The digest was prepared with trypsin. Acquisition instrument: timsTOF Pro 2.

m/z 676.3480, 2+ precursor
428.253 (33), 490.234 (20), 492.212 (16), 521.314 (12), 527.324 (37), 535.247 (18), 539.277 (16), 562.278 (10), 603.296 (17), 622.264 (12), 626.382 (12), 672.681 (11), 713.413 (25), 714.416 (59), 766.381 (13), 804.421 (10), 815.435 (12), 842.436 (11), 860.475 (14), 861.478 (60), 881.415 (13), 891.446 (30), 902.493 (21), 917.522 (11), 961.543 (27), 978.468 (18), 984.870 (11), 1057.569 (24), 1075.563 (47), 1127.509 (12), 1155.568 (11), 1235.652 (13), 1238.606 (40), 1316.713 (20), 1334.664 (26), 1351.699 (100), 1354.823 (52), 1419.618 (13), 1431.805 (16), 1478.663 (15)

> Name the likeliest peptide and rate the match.
IM(+31.99)NTFSVVPSPK, probability 0.90

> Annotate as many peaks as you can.
1075.563 = y10, 1238.606 = y11, 527.324 = y5, 428.253 = y4, 961.543 = y9, 713.413 = y7, 1057.569 = y10-H2O, 492.212 = b4, 860.475 = y8, 622.264 = b5-NH3, 626.382 = y6

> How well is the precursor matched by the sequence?
theoretical_mz=676.3499; error=-2.9 ppm.